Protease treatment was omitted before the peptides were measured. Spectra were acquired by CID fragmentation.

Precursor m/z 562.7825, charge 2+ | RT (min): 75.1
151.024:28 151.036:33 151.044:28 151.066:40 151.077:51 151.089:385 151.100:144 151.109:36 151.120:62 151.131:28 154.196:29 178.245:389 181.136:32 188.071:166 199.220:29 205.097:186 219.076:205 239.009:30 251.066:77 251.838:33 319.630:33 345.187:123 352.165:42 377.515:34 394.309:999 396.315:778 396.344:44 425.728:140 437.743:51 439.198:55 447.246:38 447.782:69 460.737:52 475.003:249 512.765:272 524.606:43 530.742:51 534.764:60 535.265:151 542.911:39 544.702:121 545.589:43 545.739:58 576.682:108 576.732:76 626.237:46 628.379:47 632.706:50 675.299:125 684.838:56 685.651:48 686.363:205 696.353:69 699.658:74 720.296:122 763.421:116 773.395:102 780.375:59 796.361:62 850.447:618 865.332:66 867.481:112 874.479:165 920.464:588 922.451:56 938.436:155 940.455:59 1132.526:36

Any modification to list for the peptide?
None.

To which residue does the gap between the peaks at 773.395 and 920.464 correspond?
Difference 147.069, in line with phenylalanine (F) (residue mass 147.068).

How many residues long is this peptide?
Peptide length = 9 residues.

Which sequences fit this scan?
STRPLMSFW
Conf.: near certain, 98%

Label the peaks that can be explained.
205.10 (y(1)), 345.19 (b(3)), 352.17 (y(2)), 439.20 (y(3)), 460.74 (b(8)++), 686.36 (b(6)), 773.40 (b(7)), 780.38 (y(6)), 920.46 (b(8))

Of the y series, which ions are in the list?
y1, y2, y3 and y6.